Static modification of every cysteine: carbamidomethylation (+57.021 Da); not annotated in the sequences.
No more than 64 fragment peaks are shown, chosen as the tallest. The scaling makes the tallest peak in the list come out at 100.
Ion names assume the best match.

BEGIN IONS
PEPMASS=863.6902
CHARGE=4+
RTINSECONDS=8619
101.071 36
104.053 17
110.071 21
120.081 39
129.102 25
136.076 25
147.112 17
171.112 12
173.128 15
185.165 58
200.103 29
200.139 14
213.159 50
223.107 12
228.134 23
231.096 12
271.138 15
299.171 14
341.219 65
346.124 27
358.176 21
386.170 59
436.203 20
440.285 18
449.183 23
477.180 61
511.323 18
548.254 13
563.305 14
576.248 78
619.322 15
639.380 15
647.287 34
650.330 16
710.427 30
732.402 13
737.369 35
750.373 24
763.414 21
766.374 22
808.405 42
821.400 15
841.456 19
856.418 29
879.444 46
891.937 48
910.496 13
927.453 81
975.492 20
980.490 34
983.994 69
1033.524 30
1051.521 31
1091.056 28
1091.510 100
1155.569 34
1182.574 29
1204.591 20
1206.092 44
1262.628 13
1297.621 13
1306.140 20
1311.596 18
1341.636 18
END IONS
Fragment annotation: 147.112 [y1+ +K] | 436.203 [y4+ +SSD] | 750.373 [y6+ +KW] | 1091.510 [y9+ +PED] | 1204.591 [y10+ +L] | 1341.636 [y11+ +H] | 856.418 [y15++] | 891.937 [y16++ +A] | 927.453 [y17++ +A] | 983.994 [y18++ +L] | 1033.524 [y19++ +V] | 1091.056 [y20++ +D] | 1155.569 [y21++ +E] | 1206.092 [y22++ +T] | 1262.628 [y23++ +L] | 1306.140 [y24++ +S] | 213.159 [b2+ +IV] | 341.219 [b3+ +Q] | 440.285 [b4+ +V] | 511.323 [b5+ +A] | 639.380 [b6+ +Q] | 710.427 [b7+ +A] | 841.456 [b8+ +M] | 129.102 [y1-H2O+] | 975.492 [y18-NH3++] | 1297.621 [y24-NH3++] | 910.496 [b9-H2O+] | 185.165 [a2+] | 171.112 [int VA] | 200.103 [int AQ] | 200.139 [int VQ-CO] | 228.134 [int VQ] | 231.096 [int TE] | 271.138 [int AQA] | 299.171 [int QVA] | 346.124 [int TED] | 101.071 [imm(Q)] | 104.053 [imm(M)] | 110.071 [imm(H)]
Putative IDs:
  IVQVAQAMSLTEDVLAAALADHLPEDKWSSDK (99%)
Modifications: none | Monoisotopic mass: 3450.7341 Da | Cleavages seen: 22 of 31 | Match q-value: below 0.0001 | Protein: GPI-anchor transamidase component PIGS (Pigs, Q6PD26) | Stretches of unproven order: I1-V2, A18-D21, P24-D26, K27-W28, S29-D31

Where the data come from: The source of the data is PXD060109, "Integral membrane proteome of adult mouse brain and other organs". The specimen is from Mus musculus. The sample: genotype: wild type; material: spleen; extract: integral membrane fraction (carbonate-extracted); time: adult. Proteins were cut into peptides with trypsin.